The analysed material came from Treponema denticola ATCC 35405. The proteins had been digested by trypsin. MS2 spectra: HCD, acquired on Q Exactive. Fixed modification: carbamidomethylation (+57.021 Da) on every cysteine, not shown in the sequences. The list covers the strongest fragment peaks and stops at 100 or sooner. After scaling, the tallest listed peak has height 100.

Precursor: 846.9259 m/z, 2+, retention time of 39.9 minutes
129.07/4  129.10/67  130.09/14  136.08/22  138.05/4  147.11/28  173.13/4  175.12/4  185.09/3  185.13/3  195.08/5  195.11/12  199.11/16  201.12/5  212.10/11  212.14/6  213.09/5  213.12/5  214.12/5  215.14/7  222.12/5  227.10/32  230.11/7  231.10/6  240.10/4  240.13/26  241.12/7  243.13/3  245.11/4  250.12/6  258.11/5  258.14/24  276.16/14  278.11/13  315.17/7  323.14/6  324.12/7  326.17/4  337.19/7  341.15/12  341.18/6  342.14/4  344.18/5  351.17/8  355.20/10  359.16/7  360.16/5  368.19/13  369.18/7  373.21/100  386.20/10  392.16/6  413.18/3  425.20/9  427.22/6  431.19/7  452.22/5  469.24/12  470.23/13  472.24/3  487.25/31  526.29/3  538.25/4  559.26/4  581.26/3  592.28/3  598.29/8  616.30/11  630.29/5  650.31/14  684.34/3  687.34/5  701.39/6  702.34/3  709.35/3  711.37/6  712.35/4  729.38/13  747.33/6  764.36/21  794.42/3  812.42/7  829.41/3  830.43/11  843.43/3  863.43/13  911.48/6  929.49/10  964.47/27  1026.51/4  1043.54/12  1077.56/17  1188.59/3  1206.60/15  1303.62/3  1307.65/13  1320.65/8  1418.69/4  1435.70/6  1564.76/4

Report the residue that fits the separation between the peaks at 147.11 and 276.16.
The gap equals 129.05 and corresponds to glutamate (E), which has a residue mass of 129.04.

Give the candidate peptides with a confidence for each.
KEQTEITVNYNPEK
Posterior probability: 99%

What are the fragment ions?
{"y1-H2O": 129.10, "y1-NH3": 130.09, "Y immonium": 136.08, "y1": 147.11, "int TV-CO": 173.13, "int PE-CO": 199.11, "int TV": 201.12, "int NP": 212.10, "int TE-H2O": 213.09, "int VN": 214.12, "int IT": 215.14, "int PE": 227.10, "int QT": 230.11, "int TE": 231.10, "int EQ-H2O": 240.10, "b2-H2O": 240.13, "b2-NH3": 241.12, "int EI": 243.13, "int NY-CO": 250.12, "int EQ": 258.11, "b2": 258.14, "y2": 276.16, "int NY": 278.11, "int TVN": 315.17, "int NPE-H2O": 323.14, "int TEI-H2O": 326.17, "int NPE": 341.15, "int TEI": 344.18, "y3-H2O": 355.20, "int EQT": 359.16, "b3-H2O": 368.19, "b3-NH3": 369.18, "y3": 373.21, "b3": 386.20, "int NYN": 392.16, "b4-H2O": 469.24, "b4-NH3": 470.23, "int QTEI": 472.24, "b4": 487.25, "b5-H2O": 598.29, "b5": 616.30, "y5": 650.31, "a6": 701.39, "b12++": 709.35, "b6-H2O": 711.37, "b6-NH3": 712.35, "b6": 729.38, "y6-NH3": 747.33, "y6": 764.36, "b7-H2O": 812.42, "b7": 830.43, "y7": 863.43, "b8-H2O": 911.48, "b8": 929.49, "y8": 964.47, "b9-NH3": 1026.51, "b9": 1043.54, "y9": 1077.56, "b10-H2O": 1188.59, "b10": 1206.60, "b11-NH3": 1303.62, "y11": 1307.65, "b11": 1320.65, "y12-NH3": 1418.69, "y12": 1435.70, "y13": 1564.76}

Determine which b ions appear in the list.
b2, b3, b4, b5, b6, b7, b8, b9, b10, b11 and b12.